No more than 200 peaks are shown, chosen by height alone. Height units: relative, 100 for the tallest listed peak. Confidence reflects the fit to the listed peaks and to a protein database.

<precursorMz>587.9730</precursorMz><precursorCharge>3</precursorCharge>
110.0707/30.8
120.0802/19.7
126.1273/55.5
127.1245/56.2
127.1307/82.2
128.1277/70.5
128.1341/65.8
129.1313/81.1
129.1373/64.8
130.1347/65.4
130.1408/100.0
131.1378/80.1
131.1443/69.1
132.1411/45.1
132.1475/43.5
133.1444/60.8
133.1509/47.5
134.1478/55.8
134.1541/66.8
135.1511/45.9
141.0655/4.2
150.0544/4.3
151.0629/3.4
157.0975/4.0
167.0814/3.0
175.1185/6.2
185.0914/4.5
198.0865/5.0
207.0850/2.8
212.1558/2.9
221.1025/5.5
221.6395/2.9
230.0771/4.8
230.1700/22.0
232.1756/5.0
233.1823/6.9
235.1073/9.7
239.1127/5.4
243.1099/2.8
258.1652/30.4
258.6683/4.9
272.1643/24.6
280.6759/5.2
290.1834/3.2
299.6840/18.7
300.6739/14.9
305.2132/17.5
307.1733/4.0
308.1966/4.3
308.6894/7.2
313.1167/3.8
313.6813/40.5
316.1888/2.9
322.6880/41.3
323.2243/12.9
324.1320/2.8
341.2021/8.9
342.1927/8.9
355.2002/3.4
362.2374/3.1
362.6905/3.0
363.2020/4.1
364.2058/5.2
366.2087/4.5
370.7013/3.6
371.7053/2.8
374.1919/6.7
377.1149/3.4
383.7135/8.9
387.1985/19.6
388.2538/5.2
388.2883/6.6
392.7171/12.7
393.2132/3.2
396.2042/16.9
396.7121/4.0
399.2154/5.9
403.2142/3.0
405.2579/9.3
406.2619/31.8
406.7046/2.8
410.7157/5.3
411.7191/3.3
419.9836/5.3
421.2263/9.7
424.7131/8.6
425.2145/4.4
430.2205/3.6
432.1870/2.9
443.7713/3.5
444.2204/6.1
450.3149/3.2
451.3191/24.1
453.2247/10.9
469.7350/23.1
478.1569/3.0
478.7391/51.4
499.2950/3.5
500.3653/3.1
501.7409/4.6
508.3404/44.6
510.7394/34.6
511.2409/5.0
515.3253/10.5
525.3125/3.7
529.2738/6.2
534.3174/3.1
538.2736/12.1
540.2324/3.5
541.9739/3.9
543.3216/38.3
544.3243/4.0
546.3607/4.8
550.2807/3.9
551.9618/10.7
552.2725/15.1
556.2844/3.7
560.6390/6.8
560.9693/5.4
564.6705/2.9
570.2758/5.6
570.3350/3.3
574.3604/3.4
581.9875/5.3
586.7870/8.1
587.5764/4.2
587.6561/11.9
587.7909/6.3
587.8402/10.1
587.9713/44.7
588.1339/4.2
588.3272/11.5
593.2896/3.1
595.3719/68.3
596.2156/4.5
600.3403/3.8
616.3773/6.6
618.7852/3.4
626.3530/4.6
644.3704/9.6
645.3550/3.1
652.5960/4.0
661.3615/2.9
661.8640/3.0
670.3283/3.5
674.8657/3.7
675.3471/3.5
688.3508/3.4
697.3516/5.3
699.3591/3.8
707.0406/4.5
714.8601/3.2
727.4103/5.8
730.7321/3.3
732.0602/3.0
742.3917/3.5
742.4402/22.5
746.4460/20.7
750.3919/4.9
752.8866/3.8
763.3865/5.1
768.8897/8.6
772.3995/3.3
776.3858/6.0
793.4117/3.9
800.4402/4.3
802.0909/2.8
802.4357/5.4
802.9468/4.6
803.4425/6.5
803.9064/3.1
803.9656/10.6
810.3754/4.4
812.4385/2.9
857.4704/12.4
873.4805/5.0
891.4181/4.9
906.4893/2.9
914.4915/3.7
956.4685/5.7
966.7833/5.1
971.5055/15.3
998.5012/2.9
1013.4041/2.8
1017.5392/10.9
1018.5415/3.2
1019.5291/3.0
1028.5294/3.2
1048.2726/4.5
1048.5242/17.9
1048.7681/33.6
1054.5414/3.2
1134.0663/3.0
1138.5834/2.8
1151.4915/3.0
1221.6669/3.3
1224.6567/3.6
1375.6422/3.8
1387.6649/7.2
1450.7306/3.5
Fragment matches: 130.1408 = tag reporter | 127.1307 = tag reporter | 129.1313 = tag reporter | 131.1378 = tag reporter | 128.1277 = tag reporter | 131.1443 = tag reporter | 595.3719 = y3 | 134.1541 = tag reporter | 128.1341 = tag reporter | 130.1347 = tag reporter | 129.1373 = tag reporter | 133.1444 = tag reporter | 127.1245 = tag reporter | 134.1478 = tag reporter | 126.1273 = tag reporter | 133.1509 = tag reporter | 135.1511 = tag reporter | 132.1411 = tag reporter | 587.9713 = precursor³⁺ | 508.3404 = y2 | 132.1475 = tag reporter | 322.6880 = b3²⁺ | 313.6813 = b3-H2O²⁺ | 543.3216 = b2 | 510.7394 = b7²⁺ | 406.2619 = b1 | 110.0707 = immonium H | 272.1643 = b2²⁺ | 451.3191 = y1 | 742.4402 = y4 | 120.0802 = immonium F | 387.1985 = b4-H2O²⁺ | 305.2132 = whole tag | 396.2042 = b4²⁺ | 971.5055 = y7 | 857.4704 = y5 | 453.2247 = b6²⁺ | 515.3253 = a2 | 235.1073 = int(FS) | 644.3704 = b3 | 424.7131 = b5²⁺ | 616.3773 = a3 | 444.2204 = b6-H2O²⁺ | 956.4685 = b7-CH4SO | 221.1025 = int(HT-H2O) | 239.1127 = int(HT) | 511.2409 = b7²⁺+i | 230.0771 = int(GGD) | 626.3530 = b3-H2O | 501.7409 = b7-H2O²⁺ | 425.2145 = b5²⁺+i | 544.3243 = b2+i | 525.3125 = b2-H2O | 914.4915 = y6 | 377.1149 = int(M[Oxidation]GGD) | 618.7852 = b9-H2O²⁺ | 1054.5414 = y8-CH4SO
Best hit: [TMTpro]-THTM[Oxidation]GGDFSGK[TMTpro]
ID confidence: 99%
Modifications: a TMTpro tag on the N-terminus, oxidation on M4 and a TMTpro tag on K11
Precursor mass error: -2.3 ppm
Bonds covered: 10 of 10
Protein: Kinesin-like protein KIF2A (KIF2A, O00139)
Residues: 320-330
Organism: Homo sapiens
Precursor neutral mass: 1760.897 Da

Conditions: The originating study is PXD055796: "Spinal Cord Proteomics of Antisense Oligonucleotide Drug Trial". The sample was prepared from Homo sapiens. Experimental condition: run type: fraction series; material: spinal cord tissue; extract: high-pH reversed-phase peptide fraction; fraction: 86. Enzymatic digestion was performed using trypsin. Instrument = Orbitrap Astral; fragmentation = HCD.